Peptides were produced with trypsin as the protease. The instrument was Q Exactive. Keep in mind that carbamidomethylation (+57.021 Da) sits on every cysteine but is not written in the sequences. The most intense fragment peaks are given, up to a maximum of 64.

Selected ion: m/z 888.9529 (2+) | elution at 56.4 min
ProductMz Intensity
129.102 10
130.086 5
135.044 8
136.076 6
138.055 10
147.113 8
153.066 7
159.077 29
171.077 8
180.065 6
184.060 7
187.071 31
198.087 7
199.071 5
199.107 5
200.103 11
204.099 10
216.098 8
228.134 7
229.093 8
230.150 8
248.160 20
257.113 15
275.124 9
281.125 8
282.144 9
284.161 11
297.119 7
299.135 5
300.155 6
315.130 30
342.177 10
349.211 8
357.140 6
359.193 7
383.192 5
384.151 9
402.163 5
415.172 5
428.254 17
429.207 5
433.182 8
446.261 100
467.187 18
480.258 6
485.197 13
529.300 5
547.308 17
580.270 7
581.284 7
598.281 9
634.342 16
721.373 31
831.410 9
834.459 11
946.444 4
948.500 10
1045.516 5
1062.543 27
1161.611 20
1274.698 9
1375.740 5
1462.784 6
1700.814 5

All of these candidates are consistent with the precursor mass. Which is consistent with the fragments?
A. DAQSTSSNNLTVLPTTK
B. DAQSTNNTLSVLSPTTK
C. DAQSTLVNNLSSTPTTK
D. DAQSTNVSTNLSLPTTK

The peptide is DAQSTLVNNLSSTPTTK (C). Matched b and y ions: 10 for A, 10 for B, 17 for C and 10 for D.

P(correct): 99%
Identified fragments:
129.102 → y1-H2O
130.086 → y1-NH3
147.113 → y1
159.077 → a2
187.071 → b2
198.087 → int QS-H2O
199.107 → int TP
200.103 → int AQ
216.098 → int QS
228.134 → int NL
229.093 → int NN
230.150 → y2-H2O
248.160 → y2
282.144 → int TPT-H2O
297.119 → b3-H2O
300.155 → int TPT
315.130 → b3
342.177 → int NNL
349.211 → y3
384.151 → b4-H2O
402.163 → b4
428.254 → y4-H2O
429.207 → int NNLS
446.261 → y4
485.197 → b5-H2O
529.300 → y5-H2O
547.308 → y5
598.281 → b6-H2O
634.342 → y6
721.373 → y7
834.459 → y8
948.500 → y9
1045.516 → y10-NH3
1062.543 → y10
1161.611 → y11
1274.698 → y12
1375.740 → y13
1462.784 → y14